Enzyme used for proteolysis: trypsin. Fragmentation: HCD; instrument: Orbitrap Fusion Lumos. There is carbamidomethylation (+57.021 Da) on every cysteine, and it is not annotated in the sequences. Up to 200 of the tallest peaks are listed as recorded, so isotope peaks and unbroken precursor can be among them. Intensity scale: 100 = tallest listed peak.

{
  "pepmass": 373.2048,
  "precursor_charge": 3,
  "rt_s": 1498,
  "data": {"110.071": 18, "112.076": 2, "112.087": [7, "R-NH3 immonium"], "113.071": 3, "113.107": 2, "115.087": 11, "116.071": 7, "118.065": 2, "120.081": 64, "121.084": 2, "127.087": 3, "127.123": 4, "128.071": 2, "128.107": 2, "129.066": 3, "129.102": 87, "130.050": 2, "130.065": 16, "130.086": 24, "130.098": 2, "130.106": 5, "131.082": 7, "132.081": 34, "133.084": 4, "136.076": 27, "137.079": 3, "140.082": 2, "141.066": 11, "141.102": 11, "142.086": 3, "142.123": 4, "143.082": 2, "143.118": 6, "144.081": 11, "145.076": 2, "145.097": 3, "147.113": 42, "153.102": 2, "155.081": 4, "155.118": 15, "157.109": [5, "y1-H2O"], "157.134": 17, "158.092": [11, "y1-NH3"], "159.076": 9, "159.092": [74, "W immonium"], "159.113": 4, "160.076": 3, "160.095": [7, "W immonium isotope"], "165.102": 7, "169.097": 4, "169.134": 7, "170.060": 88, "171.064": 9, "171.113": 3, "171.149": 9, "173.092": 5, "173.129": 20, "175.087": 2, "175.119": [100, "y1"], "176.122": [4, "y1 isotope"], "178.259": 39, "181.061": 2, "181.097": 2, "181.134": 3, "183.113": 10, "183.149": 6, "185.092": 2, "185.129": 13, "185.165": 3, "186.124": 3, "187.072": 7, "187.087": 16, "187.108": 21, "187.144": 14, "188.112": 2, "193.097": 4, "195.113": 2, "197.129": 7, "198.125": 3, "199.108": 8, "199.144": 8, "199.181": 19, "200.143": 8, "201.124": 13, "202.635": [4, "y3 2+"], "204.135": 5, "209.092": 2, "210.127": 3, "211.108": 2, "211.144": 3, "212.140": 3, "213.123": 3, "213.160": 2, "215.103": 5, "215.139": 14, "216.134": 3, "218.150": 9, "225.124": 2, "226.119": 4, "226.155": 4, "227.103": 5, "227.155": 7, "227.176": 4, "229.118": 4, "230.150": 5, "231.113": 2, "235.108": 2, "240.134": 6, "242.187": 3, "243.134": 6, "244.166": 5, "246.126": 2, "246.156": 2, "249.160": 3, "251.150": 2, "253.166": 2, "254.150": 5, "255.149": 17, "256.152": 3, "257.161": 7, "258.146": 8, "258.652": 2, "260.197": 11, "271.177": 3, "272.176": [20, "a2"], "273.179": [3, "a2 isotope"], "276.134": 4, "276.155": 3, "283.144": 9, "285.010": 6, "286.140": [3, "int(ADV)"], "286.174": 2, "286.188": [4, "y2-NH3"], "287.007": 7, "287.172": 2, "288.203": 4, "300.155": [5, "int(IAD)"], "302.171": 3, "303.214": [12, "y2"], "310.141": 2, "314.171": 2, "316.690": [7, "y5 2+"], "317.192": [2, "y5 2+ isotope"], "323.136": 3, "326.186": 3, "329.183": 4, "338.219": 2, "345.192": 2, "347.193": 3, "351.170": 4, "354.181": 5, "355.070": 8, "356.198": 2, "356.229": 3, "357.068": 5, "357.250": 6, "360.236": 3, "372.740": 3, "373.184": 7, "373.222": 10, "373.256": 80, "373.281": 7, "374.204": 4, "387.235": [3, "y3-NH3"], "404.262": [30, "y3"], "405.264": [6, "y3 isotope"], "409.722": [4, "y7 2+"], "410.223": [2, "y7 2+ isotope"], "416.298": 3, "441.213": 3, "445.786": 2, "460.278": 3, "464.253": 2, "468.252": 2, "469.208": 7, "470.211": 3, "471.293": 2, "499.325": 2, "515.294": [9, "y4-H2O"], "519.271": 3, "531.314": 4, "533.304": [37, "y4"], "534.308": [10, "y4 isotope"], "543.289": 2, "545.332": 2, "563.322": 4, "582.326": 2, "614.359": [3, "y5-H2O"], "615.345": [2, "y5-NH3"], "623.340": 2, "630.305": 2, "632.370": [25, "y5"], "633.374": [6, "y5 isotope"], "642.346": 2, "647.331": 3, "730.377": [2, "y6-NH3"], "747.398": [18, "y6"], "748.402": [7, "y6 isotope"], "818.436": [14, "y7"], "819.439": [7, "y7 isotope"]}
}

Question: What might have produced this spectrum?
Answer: WIADVETKR, probability 0.99